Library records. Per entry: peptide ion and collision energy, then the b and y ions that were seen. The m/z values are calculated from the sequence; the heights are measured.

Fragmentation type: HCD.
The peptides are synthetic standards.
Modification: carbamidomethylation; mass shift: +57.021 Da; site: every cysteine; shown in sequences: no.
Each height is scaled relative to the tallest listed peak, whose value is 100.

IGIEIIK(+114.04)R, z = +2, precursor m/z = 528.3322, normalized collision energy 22
171.113	11	b_2
175.119	16	y_1
284.197	25	b_3
386.737	4	y_5(2+)
413.239	46	b_4
417.257	28	y_2
443.279	60	y_6(2+)
471.790	32	y_7(2+)
526.324	32	b_5
530.341	77	y_3
639.408	9	b_6
643.425	70	y_4
772.468	100	y_5
881.545	16	b_7
885.552	13	y_6
942.573	41	y_7

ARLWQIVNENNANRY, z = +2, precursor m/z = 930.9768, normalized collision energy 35
228.146	56	b_2
338.182	25	y_2
341.230	25	b_3
452.225	12	y_3
523.262	25	y_4
527.309	38	b_4
637.305	12	y_5
655.367	56	b_5
669.849	6	b_11(2+)
705.368	6	b_12(2+)
751.348	69	y_6
768.452	50	b_6
840.440	62	b_14(2+)
867.520	75	b_7
880.391	25	y_7
895.458	6	y_14(2+)
981.563	38	b_8
994.434	81	y_8
1093.502	100	y_9
1110.605	56	b_9
1206.586	75	y_10
1224.648	19	b_10
1334.645	56	y_11
1338.691	19	b_11
1409.728	12	b_12
1520.724	38	y_12
1523.771	19	b_13
1633.808	25	y_13

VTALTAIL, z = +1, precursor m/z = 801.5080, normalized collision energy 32
201.123	31	b_2
245.186	29	y_2
272.160	80	b_3
316.223	2	y_3
385.245	47	b_4
417.271	6	y_4
486.292	33	b_5
557.329	100	b_6
670.413	12	b_7

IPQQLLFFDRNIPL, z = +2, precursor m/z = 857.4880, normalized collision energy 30
211.144	8	b_2
229.155	100	y_2
339.203	7	b_3
342.239	3	y_3
467.261	34	b_4
580.345	24	b_5
612.383	12	y_5
624.361	1	y_10(2+)
629.851	5	b_10(2+)
686.872	54	b_11(2+)
693.429	7	b_6
727.410	14	y_6
743.414	31	b_12(2+)
791.941	3	b_13(2+)
800.946	20	y_13(2+)
840.498	2	b_7
874.478	23	y_7
1021.547	40	y_8
1102.593	1	b_9
1134.631	38	y_9
1247.715	27	y_10
1372.737	18	b_11
1375.773	19	y_11
1485.821	22	b_12
1503.832	11	y_12
1600.885	2	y_13